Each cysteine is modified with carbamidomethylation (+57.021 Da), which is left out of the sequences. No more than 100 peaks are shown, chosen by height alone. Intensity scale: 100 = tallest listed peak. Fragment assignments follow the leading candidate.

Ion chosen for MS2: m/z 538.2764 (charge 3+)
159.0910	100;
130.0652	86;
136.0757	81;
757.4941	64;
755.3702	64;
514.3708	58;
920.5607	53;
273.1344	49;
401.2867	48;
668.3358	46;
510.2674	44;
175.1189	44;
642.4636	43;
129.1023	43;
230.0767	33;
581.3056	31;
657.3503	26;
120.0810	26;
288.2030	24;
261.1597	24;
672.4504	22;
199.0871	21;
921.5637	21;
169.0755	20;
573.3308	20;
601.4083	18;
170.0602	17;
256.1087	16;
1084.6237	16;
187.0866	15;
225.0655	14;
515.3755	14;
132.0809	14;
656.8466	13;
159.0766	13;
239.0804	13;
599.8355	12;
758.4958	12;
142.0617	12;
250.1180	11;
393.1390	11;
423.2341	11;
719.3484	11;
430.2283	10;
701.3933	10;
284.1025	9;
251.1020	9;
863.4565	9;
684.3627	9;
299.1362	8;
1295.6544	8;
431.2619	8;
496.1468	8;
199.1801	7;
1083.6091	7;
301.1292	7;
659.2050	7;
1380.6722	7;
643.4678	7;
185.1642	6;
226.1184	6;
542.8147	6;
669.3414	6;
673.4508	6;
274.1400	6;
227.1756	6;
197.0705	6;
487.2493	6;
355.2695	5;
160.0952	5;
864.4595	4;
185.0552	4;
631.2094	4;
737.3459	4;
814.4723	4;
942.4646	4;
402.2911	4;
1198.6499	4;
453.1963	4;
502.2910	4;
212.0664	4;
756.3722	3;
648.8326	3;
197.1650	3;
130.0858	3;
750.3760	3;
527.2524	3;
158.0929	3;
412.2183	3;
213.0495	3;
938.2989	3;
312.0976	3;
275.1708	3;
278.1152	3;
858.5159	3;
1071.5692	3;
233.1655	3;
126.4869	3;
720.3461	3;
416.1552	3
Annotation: {"159.09": "Imm-W", "136.08": "Imm-Y", "757.49": "y6", "514.37": "y4", "920.56": "y7", "273.13": "a2", "401.29": "y3", "175.12": "y1", "642.46": "y5", "288.20": "y2", "921.56": "y7 M+1", "515.38": "y4 M+1", "656.85": "y10++", "758.50": "y6 M+1", "393.14": "DNY internal", "284.10": "b2-NH3", "1295.65": "y10-NH3", "1083.61": "y8", "301.13": "b2", "643.47": "y5 M+1", "274.14": "a2 M+1", "160.10": "Imm-W M+1", "402.29": "y3 M+1", "158.09": "y1-NH3", "416.16": "b3"}
Ranking:
#1 NWDNYYDKLLLR, near certain
Elemental formula: C75H109N19O21 | Monoisotopic mass: 1611.8045 Da | Backbone bonds with an ion: 10 of 11 | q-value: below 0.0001 | Taxon: Sordaria macrospora | Neutral mass: 1611.807 Da | Residues the ladder does not order: N1-W2
Likely interfering peptide: KLIFVAWSSASTFR (3+), giving b3 355.27, y3 423.23, y4 510.27, y5 581.31, b5 601.41, y6 668.34, y7 755.37

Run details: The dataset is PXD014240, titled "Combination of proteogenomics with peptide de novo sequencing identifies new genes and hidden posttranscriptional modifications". Sample species: Sordaria macrospora. The sample: strain: R19027 (wild type); genotype: wild type; genome: PRJNA391581; material: mycelium; time: 7 days; medium: BMM liquid medium; method: trypsin digestion, pH 8. Digestion protease: trypsin.